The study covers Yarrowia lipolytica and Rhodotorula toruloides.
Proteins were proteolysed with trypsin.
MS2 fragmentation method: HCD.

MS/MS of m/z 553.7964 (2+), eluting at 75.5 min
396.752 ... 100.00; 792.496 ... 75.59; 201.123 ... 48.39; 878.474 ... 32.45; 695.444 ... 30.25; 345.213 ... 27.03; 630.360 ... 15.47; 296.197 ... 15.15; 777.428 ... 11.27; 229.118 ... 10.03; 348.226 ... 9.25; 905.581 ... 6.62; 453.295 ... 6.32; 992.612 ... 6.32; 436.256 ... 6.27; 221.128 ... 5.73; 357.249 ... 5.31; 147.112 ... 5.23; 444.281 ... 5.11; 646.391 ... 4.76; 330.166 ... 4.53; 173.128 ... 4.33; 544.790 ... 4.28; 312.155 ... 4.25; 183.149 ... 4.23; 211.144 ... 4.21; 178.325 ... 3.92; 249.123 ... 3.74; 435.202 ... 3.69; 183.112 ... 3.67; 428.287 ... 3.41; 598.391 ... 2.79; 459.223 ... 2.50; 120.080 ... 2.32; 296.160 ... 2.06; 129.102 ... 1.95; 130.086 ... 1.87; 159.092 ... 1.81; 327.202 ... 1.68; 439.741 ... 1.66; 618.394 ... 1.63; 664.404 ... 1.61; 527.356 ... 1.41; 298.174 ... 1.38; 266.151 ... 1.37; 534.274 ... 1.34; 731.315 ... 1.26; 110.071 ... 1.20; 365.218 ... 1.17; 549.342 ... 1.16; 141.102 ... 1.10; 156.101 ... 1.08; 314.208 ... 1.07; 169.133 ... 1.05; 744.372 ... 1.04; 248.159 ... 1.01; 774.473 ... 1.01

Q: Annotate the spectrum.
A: 201.123 -> a2+; 878.474 -> y7+; 345.213 -> y3+; 630.360 -> y5+; 777.428 -> y6+; 229.118 -> b2+; 147.112 -> y1+; 444.281 -> y4+; 330.166 -> b3+; 544.790 -> parent-H2O++; 312.155 -> b3-H2O+; 435.202 -> internal-TFW; 459.223 -> b4-H2O+; 120.080 -> F immonium; 129.102 -> y1-H2O+; 130.086 -> y1-NH3+; 159.092 -> W immonium; 327.202 -> y3-H2O+; 439.741 -> y7++; 298.174 -> internal-VPT; 744.372 -> b6-H2O+; 248.159 -> y2+

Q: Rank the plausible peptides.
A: {"DITFWVPTK": "99%"}

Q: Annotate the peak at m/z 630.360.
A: The signal at m/z 630.360 is annotated y5+: the last 5 residues (WVPTK), charge 1+.

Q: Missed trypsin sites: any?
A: Zero missed sites.

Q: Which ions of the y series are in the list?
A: y1, y2, y3, y4, y5, y6 and y7.

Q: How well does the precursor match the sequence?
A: The error is -2.3 ppm relative to the theoretical m/z of 553.7977.